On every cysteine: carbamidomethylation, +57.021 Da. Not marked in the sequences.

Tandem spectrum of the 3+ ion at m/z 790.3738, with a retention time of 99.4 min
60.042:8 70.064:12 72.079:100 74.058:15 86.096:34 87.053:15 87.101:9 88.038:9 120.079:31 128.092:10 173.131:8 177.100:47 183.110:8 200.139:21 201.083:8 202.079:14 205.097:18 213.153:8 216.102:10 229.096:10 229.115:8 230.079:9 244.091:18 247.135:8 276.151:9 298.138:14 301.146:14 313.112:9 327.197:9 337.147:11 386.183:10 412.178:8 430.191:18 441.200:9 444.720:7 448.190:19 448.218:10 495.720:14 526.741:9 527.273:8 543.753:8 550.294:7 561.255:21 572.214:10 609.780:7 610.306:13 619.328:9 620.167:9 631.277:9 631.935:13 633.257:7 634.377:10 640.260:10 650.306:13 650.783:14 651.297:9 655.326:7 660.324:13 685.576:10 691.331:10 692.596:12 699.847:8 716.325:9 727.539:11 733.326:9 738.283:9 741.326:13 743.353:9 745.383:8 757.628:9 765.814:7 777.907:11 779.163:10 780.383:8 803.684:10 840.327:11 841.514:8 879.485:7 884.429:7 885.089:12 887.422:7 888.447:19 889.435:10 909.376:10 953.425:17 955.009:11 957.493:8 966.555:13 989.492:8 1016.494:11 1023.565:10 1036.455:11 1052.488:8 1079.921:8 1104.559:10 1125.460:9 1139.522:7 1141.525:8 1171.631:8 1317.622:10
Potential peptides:
#1 GFDQFMNLVVDNTVEVNGNEK | 0.99
Molecular formula: C102H157N27O36S | Share of listed intensity explained: 39% | Order not fixed by the main ion series: G1-F2, D3-Q4, F5-N7, D11-N12, V14-E15, N17-N19, E20-K21
Fragment ions:
276.151	y2
561.255	y5
660.324	y6
888.447	y8
444.720	y8^2
989.492	y9
609.780	y11^2
1317.622	y12
205.097	b2
448.190	b4
840.327	b7
953.425	b8
1052.488	b9
430.191	y4-NH3
386.183	y7-H2O^2
543.753	y10-NH3^2
650.306	y12-H2O^2
699.847	y13-H2O^2
1016.494	y18-H2O^2
177.100	a2
72.079	imm(V)
74.058	imm(T)
86.096	imm(L/I)
88.038	imm(D)
120.079	imm(F)

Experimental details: The sample originates from Morus alba. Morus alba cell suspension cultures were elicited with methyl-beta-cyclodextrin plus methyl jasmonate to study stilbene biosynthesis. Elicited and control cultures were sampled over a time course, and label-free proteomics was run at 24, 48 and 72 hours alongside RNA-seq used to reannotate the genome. Sample conditions: material: suspension culture cells; extract: total protein, phenol extraction, tryptic digest. Cleavage enzyme: trypsin. Recorded with CID fragmentation (instrument: 6550 iFunnel Q-TOF LC/MS).